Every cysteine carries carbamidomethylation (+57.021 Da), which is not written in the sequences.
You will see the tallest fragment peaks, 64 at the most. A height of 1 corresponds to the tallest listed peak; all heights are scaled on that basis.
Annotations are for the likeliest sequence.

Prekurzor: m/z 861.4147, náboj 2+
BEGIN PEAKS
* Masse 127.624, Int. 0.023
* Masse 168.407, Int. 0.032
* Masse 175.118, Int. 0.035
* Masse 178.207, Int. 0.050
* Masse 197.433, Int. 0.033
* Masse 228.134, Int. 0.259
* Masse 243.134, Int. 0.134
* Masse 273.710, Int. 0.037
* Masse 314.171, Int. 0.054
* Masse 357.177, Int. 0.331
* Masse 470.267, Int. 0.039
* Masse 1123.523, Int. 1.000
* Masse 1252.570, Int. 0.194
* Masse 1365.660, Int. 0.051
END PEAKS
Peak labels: 1123.523 y9; 357.177 b3; 228.134 b2; 1252.570 y10; 243.134 LE internal; 1365.660 y11; 470.267 b4; 175.118 y1
ID: [+43.0058]-ALELEPYTIEESER
Assignment confidence: long shot, 35%
Runners-up: something unlisted, likely, 65%

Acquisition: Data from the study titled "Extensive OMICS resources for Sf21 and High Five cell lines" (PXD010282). Species in the dataset: Spodoptera frugiperda and Trichoplusia ni. Conditions of this sample: strain: High Five; material: cells; extract: tryptic peptides, high pH reversed-phase prefractionated; method: MaxQuant Andromeda peak list, HCD FTMS. Digestion: trypsin. Note that fragments of known charge are reported as if singly charged.